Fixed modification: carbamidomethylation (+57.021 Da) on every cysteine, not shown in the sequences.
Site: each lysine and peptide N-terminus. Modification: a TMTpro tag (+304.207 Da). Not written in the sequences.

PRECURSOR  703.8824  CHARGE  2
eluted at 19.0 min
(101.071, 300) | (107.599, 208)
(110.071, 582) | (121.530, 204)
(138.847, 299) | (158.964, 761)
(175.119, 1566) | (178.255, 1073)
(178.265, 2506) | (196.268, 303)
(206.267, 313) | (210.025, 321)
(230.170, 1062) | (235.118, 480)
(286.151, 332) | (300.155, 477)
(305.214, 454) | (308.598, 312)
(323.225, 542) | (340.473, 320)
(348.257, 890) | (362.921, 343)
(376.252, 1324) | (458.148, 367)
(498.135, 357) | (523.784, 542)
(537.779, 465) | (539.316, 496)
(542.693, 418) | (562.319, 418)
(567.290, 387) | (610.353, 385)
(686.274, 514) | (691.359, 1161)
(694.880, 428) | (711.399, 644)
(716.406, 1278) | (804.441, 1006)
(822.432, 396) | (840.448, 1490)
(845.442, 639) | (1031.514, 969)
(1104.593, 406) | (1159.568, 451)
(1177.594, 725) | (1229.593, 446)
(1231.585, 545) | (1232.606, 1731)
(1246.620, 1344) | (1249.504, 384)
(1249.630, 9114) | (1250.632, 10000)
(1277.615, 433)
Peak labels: 175.119 (y(1)) | 716.406 (y(6)) | 845.442 (y(7)) | 1031.514 (y(9)) | 376.252 (b(1)) | 562.319 (b(3)) | 691.359 (b(4)) | 804.441 (b(5)) | 1104.593 (b(8)) | 286.151 (y(2)-NH3) | 348.257 (a(1)) | 694.880 (precursor-H2O^2) | 101.071 (imm(Q)) | 305.214 (tag ion)
First choice: AGEEITQAQR (confidence 0.99)
Modifications: only the fixed ones | Chemical formula: C52[13C]7H100N16[15N]2O21 | Monoisotopic mass: 1405.7486 Da | Backbone bonds with an ion: 6 of 9 | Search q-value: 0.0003 | Neutral mass: 1405.750 Da

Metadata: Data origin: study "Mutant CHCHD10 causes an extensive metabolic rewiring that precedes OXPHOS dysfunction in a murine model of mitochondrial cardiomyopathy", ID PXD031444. Sample: Mus musculus. Conditions of this sample: material: heart. The digesting enzyme was trypsin. Fragment spectra were generated by HCD and measured on Orbitrap Fusion Lumos.